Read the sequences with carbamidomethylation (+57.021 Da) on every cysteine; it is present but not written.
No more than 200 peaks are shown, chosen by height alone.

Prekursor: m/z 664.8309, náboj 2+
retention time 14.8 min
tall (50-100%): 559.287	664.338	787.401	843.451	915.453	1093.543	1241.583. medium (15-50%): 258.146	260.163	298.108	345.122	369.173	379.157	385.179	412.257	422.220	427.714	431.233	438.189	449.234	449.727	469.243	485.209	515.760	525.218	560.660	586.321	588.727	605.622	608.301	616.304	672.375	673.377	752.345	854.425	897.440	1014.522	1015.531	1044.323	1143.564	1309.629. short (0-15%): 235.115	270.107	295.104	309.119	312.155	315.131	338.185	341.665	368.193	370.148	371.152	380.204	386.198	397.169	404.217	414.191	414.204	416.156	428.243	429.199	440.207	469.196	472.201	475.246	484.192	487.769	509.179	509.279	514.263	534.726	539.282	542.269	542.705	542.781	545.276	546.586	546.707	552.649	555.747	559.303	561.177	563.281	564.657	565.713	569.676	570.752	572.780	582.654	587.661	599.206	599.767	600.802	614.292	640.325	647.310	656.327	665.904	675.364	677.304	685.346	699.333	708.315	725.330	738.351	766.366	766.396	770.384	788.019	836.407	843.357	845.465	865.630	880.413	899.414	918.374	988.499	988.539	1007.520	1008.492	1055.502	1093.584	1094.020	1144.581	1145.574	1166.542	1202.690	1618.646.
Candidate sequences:
1. GQEVQDLQQQR	99%
Modified residues: none
Monoisotopic mass: 1327.6480 Da
Precursor error: -0.6 ppm
Intensity explained: 33%
Backbone bonds with an ion: 7 of 10
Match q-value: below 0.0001
From protein: Golgin A2 (GOLGA2, A0A3Q1LTM9)
Protein positions: 635-645
Observed mass: 1327.647 Da
Annotation: 298.108 [b3-NH3]; 315.131 [b3]; 385.179 [int QQQ]; 386.198 [a4]; 397.169 [b4-NH3]; 414.204 [b4]; 431.233 [y3]; 449.234 [y7-H2O 2+]; 449.727 [y7-NH3 2+]; 472.201 [int EVQD]; 525.218 [b5-NH3]; 542.269 [y4-NH3]; 559.287 [y4]; 563.281 [y9-H2O 2+]; 656.327 [precursor-NH3 2+]; 672.375 [y5]; 673.377 [y5 isotope]; 752.345 [b7-H2O]; 770.384 [y6-NH3]; 787.401 [y6]; 880.413 [b8-H2O]; 897.440 [y7-H2O]; 915.453 [y7]; 1008.492 [b9-H2O]; 1014.522 [y8]; 1015.531 [y8 isotope]; 1143.564 [y9]

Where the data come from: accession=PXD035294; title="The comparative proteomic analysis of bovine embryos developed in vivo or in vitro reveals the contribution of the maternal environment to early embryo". The biological material was derived from Bos taurus. The study compares the proteome of bovine embryos developed in vivo (recovered from superovulated, inseminated donors) with embryos produced in vitro, to assess the maternal contribution to early development. Pools of 4 grade-1 embryos at five stages (4-6 cell, 8-12 cell, morula, compact morula, blastocyst) were analysed by label-free quantitative nanoLC-MS/MS, with 3-4 pools per origin and stage. The protein sample was treated with trypsin for digestion. The data come from timsTOF.